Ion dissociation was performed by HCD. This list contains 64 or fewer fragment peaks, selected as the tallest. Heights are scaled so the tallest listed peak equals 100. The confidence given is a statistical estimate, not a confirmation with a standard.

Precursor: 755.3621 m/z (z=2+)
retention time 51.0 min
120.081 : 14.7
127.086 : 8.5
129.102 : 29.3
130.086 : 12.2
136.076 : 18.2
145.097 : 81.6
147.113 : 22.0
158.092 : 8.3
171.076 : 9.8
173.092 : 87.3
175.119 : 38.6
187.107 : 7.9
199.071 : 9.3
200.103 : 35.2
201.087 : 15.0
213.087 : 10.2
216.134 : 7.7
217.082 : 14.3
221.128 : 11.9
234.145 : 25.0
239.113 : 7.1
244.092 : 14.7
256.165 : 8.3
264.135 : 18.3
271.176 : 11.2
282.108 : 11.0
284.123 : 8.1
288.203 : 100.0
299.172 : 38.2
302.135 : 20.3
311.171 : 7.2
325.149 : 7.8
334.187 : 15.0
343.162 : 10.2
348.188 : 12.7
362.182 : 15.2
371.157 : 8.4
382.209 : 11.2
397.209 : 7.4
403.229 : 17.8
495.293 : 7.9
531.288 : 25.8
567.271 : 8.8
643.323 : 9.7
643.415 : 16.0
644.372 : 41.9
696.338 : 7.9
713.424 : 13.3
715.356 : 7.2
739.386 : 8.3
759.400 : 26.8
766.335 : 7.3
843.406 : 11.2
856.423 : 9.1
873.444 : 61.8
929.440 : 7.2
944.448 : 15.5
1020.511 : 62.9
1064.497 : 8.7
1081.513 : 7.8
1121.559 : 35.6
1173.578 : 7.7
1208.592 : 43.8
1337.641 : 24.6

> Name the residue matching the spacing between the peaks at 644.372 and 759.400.
A difference of 115.028 is observed; it matches aspartate (D), residue mass 115.027.

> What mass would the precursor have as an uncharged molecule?
Evaluating 2 × (m/z − 1.00728) gives 1508.710 Da.

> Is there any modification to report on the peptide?
Yes, as follows: deamidation on Q3.

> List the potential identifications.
{"TAQ[+0.9840]STFNDLQDLR": 0.99}

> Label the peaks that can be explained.
y1 175.119
y2 288.203
y3 403.229
y4 531.288
y5 644.372
y6 759.400
y7 873.444
y8 1020.511
y9 1121.559
y10 1208.592
y11 1337.641
b2 173.092
b3 302.135
y1-NH3 158.092
y2-NH3 271.176
y7-NH3 856.423
b3-H2O 284.123
b4-H2O 371.157
a2 145.097
int. Q[+0.9840]S-H2O 199.071
int. AQ[+0.9840] 201.087
int. Q[+0.9840]S 217.082
int. QD 244.092
int. NDL 343.162
F immonium 120.081

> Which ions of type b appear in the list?
b2 and b3.

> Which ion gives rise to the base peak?
m/z 288.203 = y2; the last 2 residues (LR), charge 1+.